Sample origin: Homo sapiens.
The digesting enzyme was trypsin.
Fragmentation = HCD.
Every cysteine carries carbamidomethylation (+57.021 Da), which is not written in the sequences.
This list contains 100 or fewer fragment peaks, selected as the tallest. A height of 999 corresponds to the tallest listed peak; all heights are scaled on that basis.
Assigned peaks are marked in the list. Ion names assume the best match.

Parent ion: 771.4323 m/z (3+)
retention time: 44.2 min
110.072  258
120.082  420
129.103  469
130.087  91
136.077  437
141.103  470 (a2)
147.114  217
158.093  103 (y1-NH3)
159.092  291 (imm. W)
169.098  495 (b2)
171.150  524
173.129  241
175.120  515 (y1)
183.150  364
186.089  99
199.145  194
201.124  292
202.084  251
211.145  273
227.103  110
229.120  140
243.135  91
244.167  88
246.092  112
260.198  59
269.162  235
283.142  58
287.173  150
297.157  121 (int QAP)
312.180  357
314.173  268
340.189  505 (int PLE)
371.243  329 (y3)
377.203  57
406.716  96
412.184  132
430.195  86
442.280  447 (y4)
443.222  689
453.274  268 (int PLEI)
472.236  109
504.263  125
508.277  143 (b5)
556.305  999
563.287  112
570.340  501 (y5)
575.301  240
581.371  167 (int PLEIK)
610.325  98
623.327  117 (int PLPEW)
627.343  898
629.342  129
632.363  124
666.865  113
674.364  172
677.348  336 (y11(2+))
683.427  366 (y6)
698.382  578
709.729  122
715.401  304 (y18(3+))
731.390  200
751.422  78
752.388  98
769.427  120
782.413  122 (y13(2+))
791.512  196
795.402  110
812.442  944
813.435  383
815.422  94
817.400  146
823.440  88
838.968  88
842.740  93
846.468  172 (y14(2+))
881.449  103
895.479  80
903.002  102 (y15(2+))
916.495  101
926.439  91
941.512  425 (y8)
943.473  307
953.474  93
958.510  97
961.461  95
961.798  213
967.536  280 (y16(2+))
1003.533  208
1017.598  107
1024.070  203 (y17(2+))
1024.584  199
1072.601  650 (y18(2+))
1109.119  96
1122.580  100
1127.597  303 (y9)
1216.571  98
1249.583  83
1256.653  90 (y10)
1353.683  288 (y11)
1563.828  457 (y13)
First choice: PAPLEIKPLPEWEELQAPVR, secure
Modified residues: none | Mass error: +7.5 ppm | Taxon: Homo sapiens | Measured neutral mass: 2311.275 Da